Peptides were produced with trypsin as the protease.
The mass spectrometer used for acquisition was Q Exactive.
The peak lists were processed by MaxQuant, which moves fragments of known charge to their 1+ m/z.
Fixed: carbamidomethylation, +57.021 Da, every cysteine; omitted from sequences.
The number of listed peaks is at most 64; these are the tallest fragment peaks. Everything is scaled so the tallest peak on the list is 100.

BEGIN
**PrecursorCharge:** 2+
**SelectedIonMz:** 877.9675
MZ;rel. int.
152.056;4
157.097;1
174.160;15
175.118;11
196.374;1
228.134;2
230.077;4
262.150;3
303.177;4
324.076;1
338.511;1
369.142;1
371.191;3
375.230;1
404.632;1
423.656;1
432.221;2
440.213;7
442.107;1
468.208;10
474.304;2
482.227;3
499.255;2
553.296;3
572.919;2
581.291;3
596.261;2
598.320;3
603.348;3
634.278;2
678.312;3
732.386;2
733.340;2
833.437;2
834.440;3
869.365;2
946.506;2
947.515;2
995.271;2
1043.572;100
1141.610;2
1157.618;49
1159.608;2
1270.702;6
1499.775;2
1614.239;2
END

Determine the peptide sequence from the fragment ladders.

Precursor m/z 877.9675 at 2+ works out to 1753.920 Da neutral mass.

y ladder as read from the C-terminus, with water plus a proton (19.018) as the base:
y1 175.118: +156.100 = R
y2 262.150: +87.032 = S
y3 375.230: +113.080 = L/I
y4 474.304: +99.074 = V
y5 603.348: +129.044 = E
y6 732.386: +129.038 = E
y7 833.437: +101.051 = T
y8 946.506: +113.069 = L/I
y9 1043.572: +97.066 = P
y10 1157.618: +114.046 = N
y11 1270.702: +113.084 = L/I
y13 1499.775: +229.073 = a gap (could be D + N, in either order)
MH+ minus the last y ion: 255.15 = a gap (could be R + V, in either order)

With a proton (1.007) as the starting point, the b ladder from the N-terminus reads:
b? 157.097: +156.090 = a gap (could be R, or G + V, in either order)
b? 371.191: +214.094 = a gap (could be D + V, in either order)
b? 598.320: +227.129 = a gap (could be A + R, or L/I + N, or Q + V, in either order)

Given the precursor mass, the b ion at 157.097 and the y ion at 1499.775 break bonds that are 99.06 apart: V
Given the precursor mass, the b ion at 371.191 and the y ion at 1499.775 break bonds that are 115.03 apart: D
Given the precursor mass, the b ion at 371.191 and the y ion at 1270.702 break bonds that are 114.04 apart: N

Partial sequence: [gap 156.090]VDNLNPLTEEVLSR. Read L as L or I.

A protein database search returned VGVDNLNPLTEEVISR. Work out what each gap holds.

156.090: VG, 156.090 by calculation
Calculated mass 1753.921 Da; observed 1753.920 Da.

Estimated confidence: 99%
Peak identities:
157.097	b2
175.118	y1
228.134	int. NL
230.077	int. DN
262.150	y2
371.191	b4
375.230	y3
468.208	b5-NH3
474.304	y4
581.291	b6-NH3
598.320	b6
603.348	y5
732.386	y6
833.437	y7
946.506	y8
947.515	y8 iso1
1043.572	y9
1157.618	y10
1270.702	y11
1499.775	y13